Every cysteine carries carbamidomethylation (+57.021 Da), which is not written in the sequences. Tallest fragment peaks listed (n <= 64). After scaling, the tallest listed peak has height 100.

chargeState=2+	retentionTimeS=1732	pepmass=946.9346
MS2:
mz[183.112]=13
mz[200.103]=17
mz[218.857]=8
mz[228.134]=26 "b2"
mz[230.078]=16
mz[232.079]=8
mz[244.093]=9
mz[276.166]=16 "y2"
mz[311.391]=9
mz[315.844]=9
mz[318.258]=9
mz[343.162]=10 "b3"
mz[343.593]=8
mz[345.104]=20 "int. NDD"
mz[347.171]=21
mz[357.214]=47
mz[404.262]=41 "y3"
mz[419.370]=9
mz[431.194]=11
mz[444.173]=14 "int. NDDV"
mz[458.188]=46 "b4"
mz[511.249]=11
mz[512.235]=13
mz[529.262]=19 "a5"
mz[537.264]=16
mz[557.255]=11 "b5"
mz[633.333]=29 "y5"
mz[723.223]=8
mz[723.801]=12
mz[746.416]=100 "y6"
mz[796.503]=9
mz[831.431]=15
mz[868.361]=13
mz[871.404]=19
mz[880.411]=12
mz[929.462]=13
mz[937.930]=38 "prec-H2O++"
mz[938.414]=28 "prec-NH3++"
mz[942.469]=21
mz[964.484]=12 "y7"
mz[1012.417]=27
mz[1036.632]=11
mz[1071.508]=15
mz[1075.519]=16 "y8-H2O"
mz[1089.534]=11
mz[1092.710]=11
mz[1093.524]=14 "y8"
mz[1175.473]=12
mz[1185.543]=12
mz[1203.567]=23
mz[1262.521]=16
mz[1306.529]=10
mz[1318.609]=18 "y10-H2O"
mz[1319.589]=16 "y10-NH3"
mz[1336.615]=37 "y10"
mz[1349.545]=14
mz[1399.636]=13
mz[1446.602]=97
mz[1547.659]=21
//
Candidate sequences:
1. LNDDVNEEW[Dioxidation]INDKTR, probability 0.90
Elemental formula: C78H121N23O32
Calculated monoisotopic mass: 1891.8548 Da
Precursor error: -0.1 ppm
Matched intensity: 44%
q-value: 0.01
Measured neutral mass: 1891.855 Da
Stretches of unproven order: L1-N2, N6-E7, N11-D12, T14-R15

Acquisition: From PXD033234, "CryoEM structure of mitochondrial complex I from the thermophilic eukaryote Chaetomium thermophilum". Sample origin: Thermochaetoides thermophila. Mitochondrial complex I was purified from the thermophilic fungus Chaetomium thermophilum for a cryo-EM structure study. A single proteomic run checks the protein composition of the purified complex. Sample conditions: material: purified mitochondrial complex I. The digestion used trypsin. MS instrument: Orbitrap Fusion Lumos | fragmentation: HCD.